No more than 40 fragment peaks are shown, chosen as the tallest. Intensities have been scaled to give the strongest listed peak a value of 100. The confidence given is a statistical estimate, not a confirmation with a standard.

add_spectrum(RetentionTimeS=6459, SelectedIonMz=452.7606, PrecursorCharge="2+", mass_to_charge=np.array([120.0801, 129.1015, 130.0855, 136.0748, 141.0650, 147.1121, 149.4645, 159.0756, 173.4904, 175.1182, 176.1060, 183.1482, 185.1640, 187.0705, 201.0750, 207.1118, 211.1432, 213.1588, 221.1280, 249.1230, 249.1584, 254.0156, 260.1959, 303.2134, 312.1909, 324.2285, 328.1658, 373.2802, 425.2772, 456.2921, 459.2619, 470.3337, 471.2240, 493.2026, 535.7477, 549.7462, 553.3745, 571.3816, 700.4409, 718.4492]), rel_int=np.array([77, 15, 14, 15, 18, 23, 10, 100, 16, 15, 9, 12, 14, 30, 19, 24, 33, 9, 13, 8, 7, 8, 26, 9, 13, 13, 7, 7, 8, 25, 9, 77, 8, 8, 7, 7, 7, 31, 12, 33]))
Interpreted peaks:
147.11,y_1
260.20,y_2
373.28,y_3
470.33,y_4
571.38,y_5
718.45,y_6
187.07,b_2
129.10,y_1-18
130.09,y_1-17
553.37,y_5-18
700.44,y_6-18
159.08,a_2
183.15,int PL-28
211.14,int PL
221.13,int FT-28
249.12,int FT
312.19,int TPL
324.23,int PLI
425.28,int TPLI
459.26,int FTPL
120.08,imm. F
Best candidate: DAFTPLIK - very strong
Modified residues: none | Formula: C43H69N9O12 | From protein: Toll-like receptor 13 (Tlr13, Q6R5N8) | Organism: Mus musculus | Measured neutral mass: 903.507 Da | Stretches of unproven order: D1-A2

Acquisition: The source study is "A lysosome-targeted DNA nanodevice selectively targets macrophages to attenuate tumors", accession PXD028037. Taxonomy: Mus musculus. Digestion was done with trypsin. For these measurements the instrument was Orbitrap Fusion Lumos and fragmentation was done by HCD.